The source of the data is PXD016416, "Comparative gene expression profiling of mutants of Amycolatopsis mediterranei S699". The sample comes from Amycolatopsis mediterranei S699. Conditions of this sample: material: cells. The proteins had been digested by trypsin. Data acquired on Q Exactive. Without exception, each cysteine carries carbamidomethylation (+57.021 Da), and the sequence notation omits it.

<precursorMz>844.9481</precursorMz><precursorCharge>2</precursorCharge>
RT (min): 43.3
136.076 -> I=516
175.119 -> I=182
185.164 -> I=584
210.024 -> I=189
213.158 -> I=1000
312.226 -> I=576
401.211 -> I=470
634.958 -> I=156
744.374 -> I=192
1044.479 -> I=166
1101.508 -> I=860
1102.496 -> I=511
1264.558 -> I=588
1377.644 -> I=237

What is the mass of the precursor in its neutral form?
1687.882 Da [(m/z − 1.00728) × 2].

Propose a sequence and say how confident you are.
IVVLYGNGETLEPER
Conf.: very strong

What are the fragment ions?
175.119 y1 | 401.211 y3 | 744.374 y6 | 1044.479 y9 | 1101.508 y10 | 1264.558 y11 | 1377.644 y12 | 213.158 b2 | 312.226 b3 | 185.164 a2 | 136.076 immonium Y

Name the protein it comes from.
Cell division FtsK/SpoIIIE (RAM_45890, A0A9R0P770), residues 268 to 282.

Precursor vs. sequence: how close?
m/z (calc) = 844.9463; error = +2.1 ppm.